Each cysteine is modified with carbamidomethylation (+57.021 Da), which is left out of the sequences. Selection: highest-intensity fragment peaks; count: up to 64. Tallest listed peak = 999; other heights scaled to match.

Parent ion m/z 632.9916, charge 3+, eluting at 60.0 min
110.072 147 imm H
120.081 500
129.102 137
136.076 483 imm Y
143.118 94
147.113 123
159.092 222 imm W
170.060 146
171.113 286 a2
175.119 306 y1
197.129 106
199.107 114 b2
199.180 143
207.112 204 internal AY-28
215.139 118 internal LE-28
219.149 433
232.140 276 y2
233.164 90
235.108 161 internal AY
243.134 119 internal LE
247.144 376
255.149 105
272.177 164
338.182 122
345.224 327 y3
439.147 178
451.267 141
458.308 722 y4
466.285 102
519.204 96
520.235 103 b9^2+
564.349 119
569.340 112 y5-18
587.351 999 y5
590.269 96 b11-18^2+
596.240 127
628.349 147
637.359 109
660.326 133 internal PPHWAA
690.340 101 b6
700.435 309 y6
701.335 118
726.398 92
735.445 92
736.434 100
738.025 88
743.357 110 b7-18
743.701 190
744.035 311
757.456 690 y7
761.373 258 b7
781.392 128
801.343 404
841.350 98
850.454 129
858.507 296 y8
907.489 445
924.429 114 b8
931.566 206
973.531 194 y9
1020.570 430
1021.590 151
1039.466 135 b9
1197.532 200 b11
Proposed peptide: TPPHWAAYDTGLELLGR
Probability correct: 0.99
Modified residues: none
Formula: C87H129N23O25
Calculated monoisotopic mass: 1895.9530 Da
Mass error: -0.0 ppm
Matched intensity: 53%
Cleavages seen: 12 of 16
From protein: Prolyl 3-hydroxylase 3 (P3H3, Q8IVL6)
Neutral mass: 1895.953 Da
Order not shown by the fragments: T1-P2, P3-A6

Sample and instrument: The material is from Homo sapiens. Method used for fragmentation: HCD.